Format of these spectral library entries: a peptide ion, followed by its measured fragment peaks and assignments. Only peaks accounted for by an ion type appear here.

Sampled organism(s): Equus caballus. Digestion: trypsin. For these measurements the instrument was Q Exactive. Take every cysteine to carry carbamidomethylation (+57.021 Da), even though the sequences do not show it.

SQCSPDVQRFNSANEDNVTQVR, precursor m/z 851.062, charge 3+
[101.071, 76] = Q immonium
[133.043, 336] = C(cam) immonium
[175.119, 320] = y1
[199.072, 151] = b2-NH3
[213.087, 127] = internal-PD
[216.098, 1000] = b2
[220.075, 109] = internal-CS-CO
[248.070, 100] = internal-CS
[376.128, 164] = b3
[503.294, 133] = y4
[716.405, 373] = y6
[825.405, 80] = y14 2+
[825.903, 96] = y14 2+ iso1
[831.432, 150] = y7
[889.429, 74] = y15 2+
[889.933, 91] = y15 2+ iso1
[938.966, 329] = y16 2+
[960.473, 112] = y8
[1036.494, 127] = y18-NH3 2+
[1045.008, 487] = y18 2+
[1045.510, 697] = y18 2+ iso1
[1074.521, 150] = y9
[1088.524, 229] = y19 2+
[1089.026, 366] = y19 2+ iso1
[1160.024, 121] = y20-NH3 2+
[1168.539, 481] = y20 2+
[1232.586, 88] = y11
Chance of being right: 0.99